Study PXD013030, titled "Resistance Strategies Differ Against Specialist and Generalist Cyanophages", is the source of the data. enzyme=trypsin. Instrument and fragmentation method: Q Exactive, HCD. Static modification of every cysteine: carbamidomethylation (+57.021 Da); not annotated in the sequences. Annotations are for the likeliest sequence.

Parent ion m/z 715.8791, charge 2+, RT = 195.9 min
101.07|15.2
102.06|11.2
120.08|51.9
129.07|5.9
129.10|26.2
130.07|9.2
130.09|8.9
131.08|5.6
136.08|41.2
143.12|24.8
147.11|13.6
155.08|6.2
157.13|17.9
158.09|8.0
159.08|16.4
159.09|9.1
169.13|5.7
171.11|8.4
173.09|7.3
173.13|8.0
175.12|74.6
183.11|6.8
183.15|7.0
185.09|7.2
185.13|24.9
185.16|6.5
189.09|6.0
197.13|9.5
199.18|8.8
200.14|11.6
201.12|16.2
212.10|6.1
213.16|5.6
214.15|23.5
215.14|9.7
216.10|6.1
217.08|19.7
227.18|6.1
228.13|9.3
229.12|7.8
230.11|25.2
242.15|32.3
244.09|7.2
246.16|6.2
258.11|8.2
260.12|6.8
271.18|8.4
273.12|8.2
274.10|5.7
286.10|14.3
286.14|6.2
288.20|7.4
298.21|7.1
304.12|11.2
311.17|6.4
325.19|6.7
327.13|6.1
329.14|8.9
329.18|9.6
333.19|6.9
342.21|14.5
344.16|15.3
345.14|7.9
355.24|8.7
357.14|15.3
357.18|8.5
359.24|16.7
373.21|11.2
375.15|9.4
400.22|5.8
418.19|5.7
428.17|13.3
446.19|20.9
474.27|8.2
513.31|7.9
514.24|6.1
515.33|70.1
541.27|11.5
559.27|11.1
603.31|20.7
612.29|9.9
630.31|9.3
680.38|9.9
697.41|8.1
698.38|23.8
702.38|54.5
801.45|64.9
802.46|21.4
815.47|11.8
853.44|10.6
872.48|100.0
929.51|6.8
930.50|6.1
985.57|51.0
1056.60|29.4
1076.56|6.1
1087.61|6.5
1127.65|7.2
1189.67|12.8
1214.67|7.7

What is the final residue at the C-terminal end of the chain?
The residue is arginine (R).

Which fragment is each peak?
y1 +R: 175.12
y2 +A: 246.16
y3 +L: 359.24
y4 +D: 474.27
y5 +E: 603.31
y6 +V: 702.38
y7 +V: 801.45
y8 +A: 872.48
y9 +L: 985.57
y10 +A: 1056.60
y11 +A: 1127.65
y12 +S: 1214.67
b2 +TD: 217.08
b3 +S: 304.12
b4 +A: 375.15
b5 +A: 446.19
b6 +L: 559.27
b7 +A: 630.31
y1-NH3: 158.09
y3-NH3: 342.21
b3-H2O: 286.10
b4-H2O: 357.14
b6-H2O: 541.27
b7-H2O: 612.29
a2: 189.09
a5: 418.19
SAA-H2O internal: 212.10
SAA internal: 230.11
DSAA internal: 345.14
ALAV internal: 355.24
imm E: 102.06

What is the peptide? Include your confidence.
1. TDSAALAVVEDLAR (prob. 0.99)

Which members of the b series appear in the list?
b2, b3, b4, b5, b6 and b7.

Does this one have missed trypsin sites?
No missed cleavages.

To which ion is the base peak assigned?
The signal at m/z 872.48 is annotated y8: the last 8 residues (AVVEDLAR), charge 1+.

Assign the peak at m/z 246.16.
mz=246.16; ion=y2; description=the last 2 residues (AR), charge 1+